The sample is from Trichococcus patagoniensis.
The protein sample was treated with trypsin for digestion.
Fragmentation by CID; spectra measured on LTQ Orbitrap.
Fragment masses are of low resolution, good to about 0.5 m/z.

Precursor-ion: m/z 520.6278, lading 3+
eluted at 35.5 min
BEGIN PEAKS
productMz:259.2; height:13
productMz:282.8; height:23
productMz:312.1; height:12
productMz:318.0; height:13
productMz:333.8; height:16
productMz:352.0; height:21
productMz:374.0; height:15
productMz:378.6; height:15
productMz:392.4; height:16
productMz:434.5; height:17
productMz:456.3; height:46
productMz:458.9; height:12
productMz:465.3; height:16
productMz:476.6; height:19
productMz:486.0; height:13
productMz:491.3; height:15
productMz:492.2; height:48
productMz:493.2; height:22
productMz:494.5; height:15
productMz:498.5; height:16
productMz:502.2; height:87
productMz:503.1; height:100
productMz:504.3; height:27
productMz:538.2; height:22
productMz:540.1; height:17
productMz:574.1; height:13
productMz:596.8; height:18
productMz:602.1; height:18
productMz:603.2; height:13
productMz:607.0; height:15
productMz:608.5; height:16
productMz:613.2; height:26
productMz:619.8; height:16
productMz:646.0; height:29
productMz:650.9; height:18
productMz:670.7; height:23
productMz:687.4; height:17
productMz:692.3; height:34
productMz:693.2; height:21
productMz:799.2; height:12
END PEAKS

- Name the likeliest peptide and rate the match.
  IRSVGELLQNQFR
Reliability: near certain, 98%

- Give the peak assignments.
  b4 = 456.3 | y5 = 692.3 | y11^2 = 646.0 | y4^2 = 282.8 | b11^2 = 619.8 | b7^2 = 378.6

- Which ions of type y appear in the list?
  y4, y5 and y11.